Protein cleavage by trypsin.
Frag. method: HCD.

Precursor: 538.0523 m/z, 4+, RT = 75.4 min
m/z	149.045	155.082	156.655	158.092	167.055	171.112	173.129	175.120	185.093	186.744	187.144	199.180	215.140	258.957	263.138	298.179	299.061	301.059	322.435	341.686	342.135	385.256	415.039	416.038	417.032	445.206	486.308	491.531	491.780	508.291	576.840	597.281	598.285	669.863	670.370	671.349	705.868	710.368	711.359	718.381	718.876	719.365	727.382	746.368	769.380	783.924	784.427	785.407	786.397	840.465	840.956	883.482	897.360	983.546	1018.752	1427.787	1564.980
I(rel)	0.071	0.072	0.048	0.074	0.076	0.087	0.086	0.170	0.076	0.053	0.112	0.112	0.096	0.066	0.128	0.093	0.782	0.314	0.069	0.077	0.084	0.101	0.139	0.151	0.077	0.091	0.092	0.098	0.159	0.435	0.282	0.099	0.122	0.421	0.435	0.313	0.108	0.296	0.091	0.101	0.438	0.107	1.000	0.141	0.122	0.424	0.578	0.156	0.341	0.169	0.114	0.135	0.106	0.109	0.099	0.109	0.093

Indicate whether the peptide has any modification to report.
Yes. Reportable: deamidation on N8.

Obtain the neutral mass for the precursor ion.
Multiplying (m/z − 1.00728) by 4 gives a neutral mass of 2148.180 Da.

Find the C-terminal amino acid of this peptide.
That is arginine (R).

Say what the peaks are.
175.120 y1, 385.256 y3, 486.308 y4, 883.482 y7, 576.840 y9^2+, 669.863 y11^2+, 727.382 y12^2+, 783.924 y13^2+, 840.465 y14^2+, 171.112 b2, 158.092 y1-NH3, 718.381 y12-H2O^2+, 718.876 y12-NH3^2+, 670.370 y11^2+ 13C, 784.427 y13^2+ 13C

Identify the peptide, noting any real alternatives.
LGPTTLLN[Deamidated]GELRPYHTPLR
Probability: 99%

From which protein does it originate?
Uncharacterized protein KIAA1671 (KIAA1671, Q9BY89), residues 684 to 702.